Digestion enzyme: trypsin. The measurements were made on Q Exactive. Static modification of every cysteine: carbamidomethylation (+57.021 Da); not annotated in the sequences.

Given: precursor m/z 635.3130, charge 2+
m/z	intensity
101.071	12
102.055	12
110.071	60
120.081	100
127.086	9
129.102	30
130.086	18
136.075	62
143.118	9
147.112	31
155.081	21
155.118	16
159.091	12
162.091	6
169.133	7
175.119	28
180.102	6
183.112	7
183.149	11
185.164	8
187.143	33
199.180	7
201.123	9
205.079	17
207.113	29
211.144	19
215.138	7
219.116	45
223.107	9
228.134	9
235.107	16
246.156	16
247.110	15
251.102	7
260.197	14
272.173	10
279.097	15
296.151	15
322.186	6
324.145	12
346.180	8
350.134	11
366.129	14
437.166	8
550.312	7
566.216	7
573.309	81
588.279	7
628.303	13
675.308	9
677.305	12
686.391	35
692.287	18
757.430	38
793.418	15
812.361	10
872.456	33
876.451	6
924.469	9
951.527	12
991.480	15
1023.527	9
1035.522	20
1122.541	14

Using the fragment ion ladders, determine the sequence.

Precursor at m/z 635.3130 and 2+, hence neutral mass 1268.611 Da.

y ladder as read from the C-terminus, with water plus a proton (19.018) as the base:
y1 175.119: +156.101 = R
y? 573.309: +398.190 = a gap, not read here
y? 686.391: +113.082 = L/I
y? 757.430: +71.039 = A
y? 872.456: +115.026 = D
y? 1035.522: +163.066 = Y
y? 1122.541: +87.019 = S
Remaining mass between the last y ion and MH+: 147.08 = F

Sequence with mass gaps: FSYDAL[gap 398.190]R. Mass does not tell L from I, so L stands for either.

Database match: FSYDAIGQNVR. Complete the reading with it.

398.190 Da is GQNV, whose residues add up to 398.191.
The whole peptide comes to 1268.615 Da, against 1268.611 measured.

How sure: 0.99
Assignments: Q immonium 101.07, F immonium 120.08, Y immonium 136.08, y1 175.12, a2 207.11, b2 235.11, int. YDA 350.13, int. SYD 366.13, int. SYDA 437.17, y5 573.31, y6 686.39, y7 757.43, y8 872.46, y9 1035.52, y10 1122.54